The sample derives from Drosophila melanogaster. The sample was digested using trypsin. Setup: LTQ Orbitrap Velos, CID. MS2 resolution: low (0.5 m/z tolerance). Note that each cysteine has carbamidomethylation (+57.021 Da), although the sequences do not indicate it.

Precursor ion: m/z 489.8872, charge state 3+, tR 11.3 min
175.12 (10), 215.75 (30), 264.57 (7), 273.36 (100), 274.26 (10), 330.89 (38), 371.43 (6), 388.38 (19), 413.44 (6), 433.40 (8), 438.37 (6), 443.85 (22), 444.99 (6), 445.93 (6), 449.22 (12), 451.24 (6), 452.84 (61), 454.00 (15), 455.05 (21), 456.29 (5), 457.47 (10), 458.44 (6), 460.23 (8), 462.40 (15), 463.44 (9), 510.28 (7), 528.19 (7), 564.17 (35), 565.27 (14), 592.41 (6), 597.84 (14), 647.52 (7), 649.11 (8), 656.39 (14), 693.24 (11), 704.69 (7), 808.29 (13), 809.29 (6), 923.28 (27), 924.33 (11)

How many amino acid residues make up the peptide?
11 residues.

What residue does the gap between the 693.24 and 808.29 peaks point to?
gap=115.05; residue=aspartate (D); residue mass=115.03

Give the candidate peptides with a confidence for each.
RYEDEDDDRVR (prob. 99%)

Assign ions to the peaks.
[(175.12, "y1"), (215.75, "y3^2"), (273.36, "y4^2"), (330.89, "y5^2"), (388.38, "y6^2"), (443.85, "y7-H2O^2"), (449.22, "b3"), (452.84, "y7^2"), (462.40, "b7^2"), (510.28, "y8^2"), (528.19, "y4-NH3"), (564.17, "b4"), (565.27, "b4 isotope"), (597.84, "b9^2"), (656.39, "y10^2"), (693.24, "b5"), (808.29, "b6"), (809.29, "b6 isotope"), (923.28, "b7"), (924.33, "b7 isotope")]